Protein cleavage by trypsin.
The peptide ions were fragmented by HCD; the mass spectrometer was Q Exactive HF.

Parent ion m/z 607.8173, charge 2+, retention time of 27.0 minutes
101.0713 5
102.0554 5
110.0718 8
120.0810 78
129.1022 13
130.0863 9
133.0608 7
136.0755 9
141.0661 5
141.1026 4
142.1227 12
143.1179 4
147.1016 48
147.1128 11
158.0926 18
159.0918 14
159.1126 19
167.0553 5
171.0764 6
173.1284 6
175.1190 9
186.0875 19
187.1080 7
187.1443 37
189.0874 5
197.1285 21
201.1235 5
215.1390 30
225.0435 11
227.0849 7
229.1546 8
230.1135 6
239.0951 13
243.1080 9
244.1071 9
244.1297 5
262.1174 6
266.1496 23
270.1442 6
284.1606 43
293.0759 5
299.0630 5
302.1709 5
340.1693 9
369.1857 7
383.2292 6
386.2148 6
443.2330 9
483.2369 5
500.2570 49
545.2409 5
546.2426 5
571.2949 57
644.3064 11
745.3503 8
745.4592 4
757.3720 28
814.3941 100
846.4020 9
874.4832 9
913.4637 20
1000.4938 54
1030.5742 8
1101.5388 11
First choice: ITSVGWAGGPGGR [firm]
Modifications: none; Chemical formula: C53H83N17O16; Explained intensity: 59%; Cleavages seen: 10 of 12; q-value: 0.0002; Neutral mass: 1213.620 Da; Cleavage: one end was not made by the enzyme
Ions assigned: 158.09 [y1-NH3], 159.09 [immonium W], 159.11 [internal-SV-CO], 171.08 [internal-TS-H2O], 175.12 [y1], 186.09 [internal-AGG], 187.11 [internal-SV], 187.14 [a2], 189.09 [internal-TS], 197.13 [b2-H2O], 215.14 [b2], 244.11 [internal-GW], 244.13 [internal-SVG], 284.16 [b3-H2O], 302.17 [b3], 369.19 [y4-NH3], 383.23 [b4-H2O], 386.21 [y4], 443.23 [y5], 500.26 [y6], 571.29 [y7], 757.37 [y8], 814.39 [y9], 913.46 [y10], 1000.49 [y11], 1101.54 [y12]